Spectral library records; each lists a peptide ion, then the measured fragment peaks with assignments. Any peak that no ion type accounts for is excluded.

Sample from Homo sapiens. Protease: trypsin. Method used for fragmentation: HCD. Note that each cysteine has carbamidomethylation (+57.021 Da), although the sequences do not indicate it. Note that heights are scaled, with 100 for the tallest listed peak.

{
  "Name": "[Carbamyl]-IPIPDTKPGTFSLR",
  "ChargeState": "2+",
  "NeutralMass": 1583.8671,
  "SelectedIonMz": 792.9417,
  "data": {"777.427": [100, "y7"], "129.102": [61, "a1"], "183.149": [59, "internal PI-28"], "1218.648": [55, "y11"], "211.144": [31, "internal PI"], "254.150": [27, "b2"], "1006.568": [26, "y9"], "314.135": [24, "internal PDT"], "175.119": [20, "y1"], "213.087": [18, "internal PD"], "230.150": [18, "internal TK"], "120.081": [11, "immonium F"], "157.097": [10, "b1"], "442.230": [8, "internal PDTK"], "1121.601": [8, "y10"], "212.141": [5, "internal TK-18"], "1201.633": [4, "y11-17"]}
}
Posterior probability: 99%